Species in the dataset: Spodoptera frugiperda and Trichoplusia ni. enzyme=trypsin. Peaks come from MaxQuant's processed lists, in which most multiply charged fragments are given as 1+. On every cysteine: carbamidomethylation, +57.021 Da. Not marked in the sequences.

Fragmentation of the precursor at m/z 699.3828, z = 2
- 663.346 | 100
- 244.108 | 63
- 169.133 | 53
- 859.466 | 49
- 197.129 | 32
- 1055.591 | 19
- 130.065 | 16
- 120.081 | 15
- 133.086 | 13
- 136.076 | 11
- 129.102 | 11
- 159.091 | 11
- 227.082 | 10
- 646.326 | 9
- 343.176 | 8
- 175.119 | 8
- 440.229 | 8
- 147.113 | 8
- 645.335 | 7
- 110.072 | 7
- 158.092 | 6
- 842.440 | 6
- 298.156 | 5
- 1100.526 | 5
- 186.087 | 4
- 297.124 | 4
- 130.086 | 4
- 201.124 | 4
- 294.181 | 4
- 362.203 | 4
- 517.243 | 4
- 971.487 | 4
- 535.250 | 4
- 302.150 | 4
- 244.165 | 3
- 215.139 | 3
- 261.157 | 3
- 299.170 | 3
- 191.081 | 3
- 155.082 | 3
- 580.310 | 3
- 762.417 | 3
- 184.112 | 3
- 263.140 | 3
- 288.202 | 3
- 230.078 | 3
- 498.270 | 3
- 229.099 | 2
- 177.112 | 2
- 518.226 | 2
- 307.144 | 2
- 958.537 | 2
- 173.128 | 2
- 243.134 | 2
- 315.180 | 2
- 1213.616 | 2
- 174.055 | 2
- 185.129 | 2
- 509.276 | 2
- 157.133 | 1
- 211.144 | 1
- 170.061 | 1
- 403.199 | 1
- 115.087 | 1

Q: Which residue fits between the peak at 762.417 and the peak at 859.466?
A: The residue matching the gap of 97.049 is proline (P), residue mass 97.053.

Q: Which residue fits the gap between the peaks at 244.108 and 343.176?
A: That is a gap of 99.068, so it matches valine (V) (residue mass 99.068).

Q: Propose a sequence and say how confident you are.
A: WGVPVPVPGFTNK (99%)

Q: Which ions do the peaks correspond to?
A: 147.113: y1; 261.157: y2; 362.203: y3; 509.276: y4; 663.346: y6; 762.417: y7; 859.466: y8; 958.537: y9; 1055.591: y10; 244.108: b2; 343.176: b3; 440.229: b4; 129.102: y1-H2O; 130.086: y1-NH3; 645.335: y6-H2O; 646.326: y6-NH3; 842.440: y8-NH3; 315.180: a3; 155.082: internal PG; 169.133: internal VP-CO; 197.129: internal VP; 294.181: internal PVP; 302.150: internal PGF; 403.199: internal PGFT; 498.270: internal PVPGF; 517.243: internal PGFTN; 120.081: F immonium; 159.091: W immonium

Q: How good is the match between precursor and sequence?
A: The error is +0.5 ppm relative to the theoretical m/z of 699.3824.

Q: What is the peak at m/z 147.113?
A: For m/z 147.113, the assignment is y1: the last residue (K), charge 1+.

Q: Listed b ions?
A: b2, b3 and b4.